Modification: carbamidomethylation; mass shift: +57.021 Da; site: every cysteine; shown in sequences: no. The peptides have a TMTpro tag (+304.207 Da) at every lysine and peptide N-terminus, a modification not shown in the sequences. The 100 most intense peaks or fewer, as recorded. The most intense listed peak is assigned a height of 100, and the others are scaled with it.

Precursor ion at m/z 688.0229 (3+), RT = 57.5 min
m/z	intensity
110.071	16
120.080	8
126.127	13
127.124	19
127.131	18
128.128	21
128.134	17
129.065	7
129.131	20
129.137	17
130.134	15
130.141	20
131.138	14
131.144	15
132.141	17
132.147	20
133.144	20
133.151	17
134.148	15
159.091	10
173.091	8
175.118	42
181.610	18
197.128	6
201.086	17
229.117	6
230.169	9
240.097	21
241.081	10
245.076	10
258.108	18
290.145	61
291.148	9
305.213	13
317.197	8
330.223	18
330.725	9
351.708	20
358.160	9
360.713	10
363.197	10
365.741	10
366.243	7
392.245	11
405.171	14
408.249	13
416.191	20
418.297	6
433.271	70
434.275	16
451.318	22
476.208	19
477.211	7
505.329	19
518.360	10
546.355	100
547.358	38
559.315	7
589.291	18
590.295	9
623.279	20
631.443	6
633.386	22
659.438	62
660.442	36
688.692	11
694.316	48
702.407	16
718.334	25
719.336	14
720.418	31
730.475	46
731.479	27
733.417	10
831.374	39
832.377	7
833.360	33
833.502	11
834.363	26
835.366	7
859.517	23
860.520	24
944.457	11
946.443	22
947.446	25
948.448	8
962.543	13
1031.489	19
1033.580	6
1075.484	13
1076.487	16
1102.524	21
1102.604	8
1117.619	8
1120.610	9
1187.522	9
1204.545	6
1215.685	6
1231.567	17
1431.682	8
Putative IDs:
1. QLLAEQELDELADDR, probability 99%
Chemical formula: C81[13C]7H145N21[15N]2O33 | Explained intensity: 66% | From protein: Isoform C of Syntaxin-16 (STX16, O14662-3) | Protein's organism: Homo sapiens | Precursor neutral mass: 2061.047 Da
Peak labels:
b2+ 546.355
b1+ 433.271
b3+ 659.438
y2+ 290.145
b4+ 730.475
y1+ 175.118
b2+ isotope 547.358
b3+ isotope 660.442
y7+ 833.360
b4+ isotope 731.479
y7+ isotope 834.363
y6+ 718.334
y8+ isotope 947.446
b5+ isotope 860.520
b5+ 859.517
y8+ 946.443
internal EQ-H2O 240.097
reporter ion 128.128
reporter ion 129.131
reporter ion 133.144
reporter ion 130.141
reporter ion 132.147
reporter ion 127.124
y4+ 476.208
internal EQ 258.108
reporter ion 127.131
y5+ 589.291
reporter ion 128.134
internal AE 201.086
reporter ion 129.137
reporter ion 132.141
reporter ion 133.151
y9+ isotope 1076.487
b1+ isotope 434.275
reporter ion 131.144
reporter ion 134.148
reporter ion 130.134
y6+ isotope 719.336
reporter ion 131.138
y3+ 405.171
reporter ion 126.127
intact tag 305.213
y9+ 1075.484
internal DE 245.076
a2+ 518.360
y2+ isotope 291.148
y5+ isotope 590.295
internal ELD 358.160
internal AE-CO 173.091
y8+ 2nd isotope 948.448
y7+ 2nd isotope 835.366
y4+ isotope 477.211
internal LD 229.117
a3+ 631.443
Likely interfering peptide: SLQSLEASLHAMESTR (3+), giving y3+ 363.197, b2+ 505.329, y5+ 623.279, b3+ 633.386, y6+ 694.316, b4+ 720.418, y7+ 831.374, b5+ 833.502, y8+ 944.457, b6+ 962.543, y9+ 1031.489, b7+ 1033.580, y10+ 1102.524, b8+ 1120.610, y11+ 1231.567, y13+ 1431.682

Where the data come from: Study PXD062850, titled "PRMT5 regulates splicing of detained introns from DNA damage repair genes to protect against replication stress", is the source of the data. Sample origin: Homo sapiens. Sample conditions: material: Merkel cell carcinoma cells. Proteolytic enzyme: trypsin. Spectra were recorded on Orbitrap Eclipse using HCD fragmentation.